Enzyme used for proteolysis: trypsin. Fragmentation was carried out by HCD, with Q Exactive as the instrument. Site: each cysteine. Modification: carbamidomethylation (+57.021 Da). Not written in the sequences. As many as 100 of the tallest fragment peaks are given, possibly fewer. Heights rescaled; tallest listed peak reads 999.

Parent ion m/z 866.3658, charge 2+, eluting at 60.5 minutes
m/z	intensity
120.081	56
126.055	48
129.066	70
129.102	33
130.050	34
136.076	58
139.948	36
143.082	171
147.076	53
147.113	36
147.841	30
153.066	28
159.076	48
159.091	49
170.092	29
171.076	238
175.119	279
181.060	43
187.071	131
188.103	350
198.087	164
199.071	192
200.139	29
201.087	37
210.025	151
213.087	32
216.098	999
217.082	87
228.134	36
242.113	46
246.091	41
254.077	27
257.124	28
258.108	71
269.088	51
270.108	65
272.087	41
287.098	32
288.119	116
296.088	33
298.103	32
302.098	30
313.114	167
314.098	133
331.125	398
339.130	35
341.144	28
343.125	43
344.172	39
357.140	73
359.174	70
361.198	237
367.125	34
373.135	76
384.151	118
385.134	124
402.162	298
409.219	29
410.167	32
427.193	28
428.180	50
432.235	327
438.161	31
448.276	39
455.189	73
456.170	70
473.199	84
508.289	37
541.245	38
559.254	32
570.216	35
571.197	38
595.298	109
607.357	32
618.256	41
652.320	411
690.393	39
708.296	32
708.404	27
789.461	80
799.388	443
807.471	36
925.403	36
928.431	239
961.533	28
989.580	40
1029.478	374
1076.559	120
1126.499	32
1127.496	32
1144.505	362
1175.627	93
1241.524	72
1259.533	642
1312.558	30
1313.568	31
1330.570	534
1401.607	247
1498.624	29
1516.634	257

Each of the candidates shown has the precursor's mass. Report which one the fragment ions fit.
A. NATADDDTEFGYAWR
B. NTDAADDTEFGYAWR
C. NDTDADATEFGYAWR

Option: B; peptide: NTDAADDTEFGYAWR.

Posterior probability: 0.99
Interpreted peaks: 175.119 y1 +R; 361.198 y2 +W; 432.235 y3 +A; 595.298 y4 +Y; 652.320 y5 +G; 799.388 y6 +F; 928.431 y7 +E; 1029.478 y8 +T; 1144.505 y9 +D; 1259.533 y10 +D; 1330.570 y11 +A; 1401.607 y12 +A; 1516.634 y13 +D; 216.098 b2 +NT; 331.125 b3 +D; 402.162 b4 +A; 473.199 b5 +A; 344.172 y2-NH3; 1126.499 y9-H2O; 1241.524 y10-H2O; 1312.558 y11-H2O; 1498.624 y13-H2O; 198.087 b2-H2O; 199.071 b2-NH3; 313.114 b3-H2O; 314.098 b3-NH3; 384.151 b4-H2O; 385.134 b4-NH3; 455.189 b5-H2O; 456.170 b5-NH3; 570.216 b6-H2O; 571.197 b6-NH3; 188.103 a2; 143.082 internal-AA; 159.076 internal-DA-CO; 187.071 internal-DA; 217.082 internal-TD; 258.108 internal-DAA; 270.108 internal-TDA-H2O; 288.119 internal-TDA; 302.098 internal-ADD; 373.135 internal-DAAD; 120.081 immonium F; 136.076 immonium Y; 159.091 immonium W; 1127.496 y9-H2O+i; 1313.568 y11-H2O+i